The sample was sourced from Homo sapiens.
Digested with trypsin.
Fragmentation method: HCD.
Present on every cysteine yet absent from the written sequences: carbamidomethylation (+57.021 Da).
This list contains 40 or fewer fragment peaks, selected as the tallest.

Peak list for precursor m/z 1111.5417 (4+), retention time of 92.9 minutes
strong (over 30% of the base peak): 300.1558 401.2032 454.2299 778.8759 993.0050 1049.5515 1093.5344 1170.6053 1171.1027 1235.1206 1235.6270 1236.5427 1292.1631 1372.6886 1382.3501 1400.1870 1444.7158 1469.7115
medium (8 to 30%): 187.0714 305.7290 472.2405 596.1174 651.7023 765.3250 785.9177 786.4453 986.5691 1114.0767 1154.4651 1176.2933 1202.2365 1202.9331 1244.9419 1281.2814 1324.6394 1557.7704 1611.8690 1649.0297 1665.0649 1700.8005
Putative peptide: DALTAIEKPTGDEQSSGCLENQLPAFLEELCHEKEILEK with an M+1 precursor
Assignment confidence: very likely
Modifications: only the fixed ones | Monoisotopic mass: 4441.1305 Da | Explained intensity: 55% | Protein's organism: Homo sapiens
Peak assignments:
* 993.01 = y16^2
* 1049.55 = y17^2 +L
* 1170.61 = y19^2 +NQ
* 1235.12 = y20^2 +E
* 1400.19 = y23^2 +GCL
* 187.07 = b2 +DA
* 300.16 = b3 +L
* 401.20 = b4 +T
* 472.24 = b5 +A
* 1469.71 = b14
* 778.88 = b15^2 +S
* 1700.80 = b17 +SG
* 454.23 = b5-H2O
* 1324.64 = b13-NH3
* 1171.10 = y19^2 13C
* 1235.63 = y20^2 13C